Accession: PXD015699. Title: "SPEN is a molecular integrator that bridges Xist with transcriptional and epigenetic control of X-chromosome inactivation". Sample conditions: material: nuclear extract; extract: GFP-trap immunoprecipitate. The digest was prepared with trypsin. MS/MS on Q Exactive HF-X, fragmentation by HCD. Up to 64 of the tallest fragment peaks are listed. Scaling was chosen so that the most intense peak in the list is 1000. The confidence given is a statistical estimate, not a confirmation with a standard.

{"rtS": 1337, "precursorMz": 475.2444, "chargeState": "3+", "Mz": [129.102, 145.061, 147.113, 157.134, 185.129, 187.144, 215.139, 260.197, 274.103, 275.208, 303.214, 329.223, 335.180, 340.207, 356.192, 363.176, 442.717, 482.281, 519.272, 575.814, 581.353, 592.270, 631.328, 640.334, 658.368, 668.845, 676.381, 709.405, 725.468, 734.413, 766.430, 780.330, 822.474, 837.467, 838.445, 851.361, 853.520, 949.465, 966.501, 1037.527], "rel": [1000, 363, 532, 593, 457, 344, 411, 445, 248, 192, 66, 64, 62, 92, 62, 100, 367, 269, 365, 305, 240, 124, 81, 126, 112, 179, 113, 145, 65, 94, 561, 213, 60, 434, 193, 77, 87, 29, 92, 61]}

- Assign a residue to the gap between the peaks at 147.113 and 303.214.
  The two peaks differ by 156.101; this matches arginine (R), residue mass 156.101.

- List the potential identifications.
  SGELAQEYDKRK
Certainty: 99%
Other possibilities: none

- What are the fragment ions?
  y(1)	147.113
y(2)	303.214
y(5)	709.405
y(6)	838.445
y(7)	966.501
y(8)(2+)	519.272
y(9)(2+)	575.814
y(10)(2+)	640.334
y(11)(2+)	668.845
b(2)	145.061
b(3)	274.103
y(1)-H2O	129.102
y(7)-NH3	949.465
y(10)-H2O(2+)	631.328